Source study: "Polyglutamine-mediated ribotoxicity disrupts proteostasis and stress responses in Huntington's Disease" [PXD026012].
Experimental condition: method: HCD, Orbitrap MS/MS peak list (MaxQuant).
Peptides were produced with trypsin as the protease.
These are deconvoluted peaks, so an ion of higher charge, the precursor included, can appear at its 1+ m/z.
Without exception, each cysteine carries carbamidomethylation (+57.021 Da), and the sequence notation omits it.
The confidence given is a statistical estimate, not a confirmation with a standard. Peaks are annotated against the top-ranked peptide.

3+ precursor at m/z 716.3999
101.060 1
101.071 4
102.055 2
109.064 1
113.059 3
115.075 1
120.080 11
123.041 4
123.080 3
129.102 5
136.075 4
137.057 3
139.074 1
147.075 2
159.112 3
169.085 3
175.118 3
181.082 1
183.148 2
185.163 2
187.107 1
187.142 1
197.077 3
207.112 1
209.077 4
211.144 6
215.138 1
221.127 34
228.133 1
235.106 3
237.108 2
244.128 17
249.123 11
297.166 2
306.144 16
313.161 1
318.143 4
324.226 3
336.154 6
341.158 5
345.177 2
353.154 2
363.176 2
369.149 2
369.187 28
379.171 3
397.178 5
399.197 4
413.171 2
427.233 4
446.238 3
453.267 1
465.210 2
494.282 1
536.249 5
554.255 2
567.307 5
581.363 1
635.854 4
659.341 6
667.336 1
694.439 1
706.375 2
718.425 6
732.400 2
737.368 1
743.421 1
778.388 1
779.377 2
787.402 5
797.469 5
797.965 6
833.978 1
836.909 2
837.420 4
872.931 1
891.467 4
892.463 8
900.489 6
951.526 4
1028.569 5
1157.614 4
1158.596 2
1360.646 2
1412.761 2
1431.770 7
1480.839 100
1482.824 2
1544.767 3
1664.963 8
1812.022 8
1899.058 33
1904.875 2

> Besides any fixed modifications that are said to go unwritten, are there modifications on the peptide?
No, none to report.

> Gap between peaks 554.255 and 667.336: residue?
The residue matching the gap of 113.081 is leucine or isoleucine (L/I), residue mass 113.084.

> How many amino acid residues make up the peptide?
Its length is 19 residues.

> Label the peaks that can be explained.
y1 175.118
y6 659.341
y7 787.402
y8 900.489
y9 1028.569
y10 1157.614
y11²⁺ 635.854
y13 1480.839
y14²⁺ 797.469
y15 1664.963
y16 1812.022
y17 1899.058
b2 249.123
b3 336.154
b5 554.255
b6 667.336
y13-NH3²⁺ 732.400
b3-H2O 318.143
b4-H2O 465.210
b5-H2O 536.249
a2 221.127
int IP-CO 183.148
int FS-CO 207.112
int IP 211.144
int GGL 228.133
int FS 235.106
int SFA 306.144
int IPL 324.226
int PLIE 453.267
int PLIEK 581.363
Q immonium 101.071
E immonium 102.055
F immonium 120.080
y14²⁺ M+1 797.965

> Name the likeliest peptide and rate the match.
- TFSFAIPLIEKLQGGLQER	0.99

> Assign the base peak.
That peak, m/z 1480.839, is y13: the last 13 residues (PLIEKLQGGLQER), charge 1+.